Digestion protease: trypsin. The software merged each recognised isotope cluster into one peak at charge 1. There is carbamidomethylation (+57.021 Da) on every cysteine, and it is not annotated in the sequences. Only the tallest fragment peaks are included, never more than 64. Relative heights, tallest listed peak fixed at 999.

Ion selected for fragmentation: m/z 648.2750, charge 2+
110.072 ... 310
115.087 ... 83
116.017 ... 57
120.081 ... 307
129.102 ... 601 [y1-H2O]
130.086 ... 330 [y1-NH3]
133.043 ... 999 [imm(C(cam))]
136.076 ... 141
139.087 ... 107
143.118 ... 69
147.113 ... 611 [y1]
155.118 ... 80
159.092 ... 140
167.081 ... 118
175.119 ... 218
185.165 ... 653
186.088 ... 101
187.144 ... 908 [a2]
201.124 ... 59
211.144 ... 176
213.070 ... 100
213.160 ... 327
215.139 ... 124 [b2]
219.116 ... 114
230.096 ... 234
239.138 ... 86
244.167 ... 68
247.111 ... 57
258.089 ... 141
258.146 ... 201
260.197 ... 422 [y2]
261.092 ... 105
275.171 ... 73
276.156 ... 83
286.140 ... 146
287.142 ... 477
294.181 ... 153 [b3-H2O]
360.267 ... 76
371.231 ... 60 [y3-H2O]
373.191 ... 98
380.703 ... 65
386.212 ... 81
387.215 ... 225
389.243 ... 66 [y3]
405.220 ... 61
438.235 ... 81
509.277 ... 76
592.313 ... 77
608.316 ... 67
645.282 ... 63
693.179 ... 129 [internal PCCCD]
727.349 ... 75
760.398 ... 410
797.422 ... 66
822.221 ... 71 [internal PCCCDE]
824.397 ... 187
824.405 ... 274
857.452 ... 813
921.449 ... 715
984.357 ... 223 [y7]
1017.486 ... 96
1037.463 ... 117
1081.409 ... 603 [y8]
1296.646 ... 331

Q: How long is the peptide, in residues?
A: Its length is 10 residues.

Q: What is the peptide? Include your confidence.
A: TLPCCCDELK
Reliability: almost certain, 99%
Competing matches: nothing close

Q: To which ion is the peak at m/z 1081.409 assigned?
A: What appears at m/z 1081.409 is y8, namely the last 8 residues (PCCCDELK), charge 1+.

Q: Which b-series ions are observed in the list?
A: b2.